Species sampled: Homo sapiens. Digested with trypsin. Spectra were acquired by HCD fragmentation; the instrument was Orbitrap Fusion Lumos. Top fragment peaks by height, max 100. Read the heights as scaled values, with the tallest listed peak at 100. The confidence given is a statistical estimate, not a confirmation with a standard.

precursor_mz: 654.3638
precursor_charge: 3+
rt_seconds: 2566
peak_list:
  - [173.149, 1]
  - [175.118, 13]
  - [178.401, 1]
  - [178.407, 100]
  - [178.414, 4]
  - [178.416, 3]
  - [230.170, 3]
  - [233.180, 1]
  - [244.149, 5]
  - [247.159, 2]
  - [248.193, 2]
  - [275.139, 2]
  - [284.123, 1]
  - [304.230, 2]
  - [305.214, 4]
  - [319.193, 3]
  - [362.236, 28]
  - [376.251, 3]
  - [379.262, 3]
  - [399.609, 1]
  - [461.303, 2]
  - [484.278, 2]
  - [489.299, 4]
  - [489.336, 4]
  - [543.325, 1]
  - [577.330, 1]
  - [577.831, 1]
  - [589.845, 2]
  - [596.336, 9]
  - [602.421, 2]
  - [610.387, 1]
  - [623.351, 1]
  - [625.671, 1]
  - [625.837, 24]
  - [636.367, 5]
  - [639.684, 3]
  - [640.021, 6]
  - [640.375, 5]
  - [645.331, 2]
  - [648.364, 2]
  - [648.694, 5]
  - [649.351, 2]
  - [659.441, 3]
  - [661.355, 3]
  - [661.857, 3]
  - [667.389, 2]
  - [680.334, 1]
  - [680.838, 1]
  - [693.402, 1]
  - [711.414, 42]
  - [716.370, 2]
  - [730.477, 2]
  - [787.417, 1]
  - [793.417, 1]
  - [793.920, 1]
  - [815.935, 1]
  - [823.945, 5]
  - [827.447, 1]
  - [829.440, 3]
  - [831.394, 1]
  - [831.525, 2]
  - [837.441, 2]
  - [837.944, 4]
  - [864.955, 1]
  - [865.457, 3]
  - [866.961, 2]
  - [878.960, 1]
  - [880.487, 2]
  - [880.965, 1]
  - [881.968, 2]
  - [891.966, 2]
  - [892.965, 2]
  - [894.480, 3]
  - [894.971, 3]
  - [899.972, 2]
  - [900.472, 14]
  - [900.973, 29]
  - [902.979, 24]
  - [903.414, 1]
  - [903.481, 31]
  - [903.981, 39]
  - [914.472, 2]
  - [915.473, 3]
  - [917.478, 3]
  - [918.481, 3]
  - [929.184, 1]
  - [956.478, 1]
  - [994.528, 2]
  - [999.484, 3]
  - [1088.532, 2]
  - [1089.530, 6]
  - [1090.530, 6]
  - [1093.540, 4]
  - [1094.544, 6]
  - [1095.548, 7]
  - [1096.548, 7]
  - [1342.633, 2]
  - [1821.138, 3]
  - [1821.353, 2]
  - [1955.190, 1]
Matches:
#1 [+304.2071]-ALIGATNPADAPPGTIR with a sodium ion in place of a proton (+21.982 Da); the site is not settled (90%)
Ions assigned:
y_1+	175.118
y_5+	543.325
y_6+	640.375
y_7+	711.414
y_14++	680.334
y_16++	793.417
b_1+	376.251
b_2+	489.336
b_3+	602.421
b_4+	659.441
b_5+	730.477
b_6+	831.525
y_6-NH3+	623.351
y_7-H2O+	693.402
y_8-NH3+	831.394
y_10-NH3+	999.484
y_14-NH3+	1342.633
p-H2O+++	648.364
cleaved tag	305.214
y_14++ isotope	680.838
y_16++ isotope	793.920